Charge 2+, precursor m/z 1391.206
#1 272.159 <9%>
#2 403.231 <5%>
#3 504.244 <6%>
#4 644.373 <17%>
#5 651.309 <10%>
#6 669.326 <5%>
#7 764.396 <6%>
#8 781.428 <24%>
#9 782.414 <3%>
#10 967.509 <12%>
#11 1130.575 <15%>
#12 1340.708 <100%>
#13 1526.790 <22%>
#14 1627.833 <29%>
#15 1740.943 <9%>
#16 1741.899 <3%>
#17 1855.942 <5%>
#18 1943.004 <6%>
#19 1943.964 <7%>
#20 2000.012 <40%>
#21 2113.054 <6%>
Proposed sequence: TVAFSYIGSDITWPIYWHGALGQAK
Estimated confidence: 99%
Mods: none
Formula: C133H189N31O35
Monoisotopic mass: 2780.3962 Da
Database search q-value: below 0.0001
Neutral mass: 2780.397 Da
Order not shown by the fragments: T1-A3, F4-Y6, P14-I15, G19-L21, G22-K25
Peak annotations:
#1 272.159 <9%> "b_3"
#2 403.231 <5%> "y_4"
#3 504.244 <6%> "?"
#4 644.373 <17%> "y_7"
#5 651.309 <10%> "b_6-H2O"
#6 669.326 <5%> "b_6"
#7 764.396 <6%> "b_7-H2O"
#8 781.428 <24%> "y_8"
#9 782.414 <3%> "b_7"
#10 967.509 <12%> "y_9"
#11 1130.575 <15%> "y_10"
#12 1340.708 <100%> "y_12"
#13 1526.790 <22%> "y_13"
#14 1627.833 <29%> "y_14"
#15 1740.943 <9%> "y_15"
#16 1741.899 <3%> "?"
#17 1855.942 <5%> "y_16"
#18 1943.004 <6%> "y_17"
#19 1943.964 <7%> "?"
#20 2000.012 <40%> "y_18"
#21 2113.054 <6%> "y_19"

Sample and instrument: Sampled organism(s): Pseudomonas putida KT2440. Conditions of this sample: strain: PaW85 (KT2440 isogenic); material: whole cells; genotype: rluA deletion; medium: M9 glucose + casamino acids; time: mid-log phase. Peptides were produced with trypsin as the protease. What were the spectra measured on? LTQ Orbitrap XL.